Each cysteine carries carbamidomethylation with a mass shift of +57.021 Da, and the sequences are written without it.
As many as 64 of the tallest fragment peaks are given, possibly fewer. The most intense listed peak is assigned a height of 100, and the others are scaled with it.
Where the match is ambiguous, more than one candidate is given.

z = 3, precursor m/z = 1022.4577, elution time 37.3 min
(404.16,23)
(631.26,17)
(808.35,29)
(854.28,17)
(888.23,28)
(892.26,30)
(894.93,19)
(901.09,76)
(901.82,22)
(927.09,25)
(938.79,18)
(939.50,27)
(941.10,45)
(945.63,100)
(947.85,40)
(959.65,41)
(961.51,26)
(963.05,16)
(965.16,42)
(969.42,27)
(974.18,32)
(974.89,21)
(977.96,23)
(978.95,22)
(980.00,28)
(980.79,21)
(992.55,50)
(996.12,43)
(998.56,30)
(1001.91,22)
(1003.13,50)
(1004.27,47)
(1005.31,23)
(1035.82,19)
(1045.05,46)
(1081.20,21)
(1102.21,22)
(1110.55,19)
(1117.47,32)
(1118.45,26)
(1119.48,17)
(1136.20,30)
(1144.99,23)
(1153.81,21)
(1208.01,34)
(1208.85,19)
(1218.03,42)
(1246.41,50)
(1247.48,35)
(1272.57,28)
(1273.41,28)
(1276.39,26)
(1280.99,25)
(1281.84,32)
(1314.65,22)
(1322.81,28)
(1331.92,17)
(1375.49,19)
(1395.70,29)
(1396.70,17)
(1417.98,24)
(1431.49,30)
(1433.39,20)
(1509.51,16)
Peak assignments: 901.09 (y18++), 1246.41 (y12+ or b24++), 1045.05 (b20-H2O++), 965.16 (y19++), 1218.03 (b23++), 959.65 (y9+), 1208.01 (y24++), 1281.84 (b25++), 1117.47 (y11+), 808.35 (y16++ or a7+), 888.23 (y8+), 1276.39 (y25++), 1417.98 (y27++), 404.16 (y3+), 1144.99 (b22-H2O++), 1153.81 (b22++), 974.89 (b18++), 631.26 (y6+), 1331.92 (b26++)
Likeliest peptide: ETPWHGQGQDQ(+0.98)GQGPSQESAAEQGAVEKQ (very weak) or ETPWHGQ(+0.98)GQDQGQGPSQESAAEQGAVEKQ (very weak) or ETPWHGQGQ(+0.98)DQGQGPSQESAAEQGAVEKQ (very weak) or ETPWHGQGQDQGQGPSQESAAEQGAVEKQ as its M+1 isotope (very weak)
Neutral mass: 3064.351 Da

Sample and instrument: The digestion used trypsin. Fragmentation used: CID. MS2 resolution: low (0.5 m/z tolerance).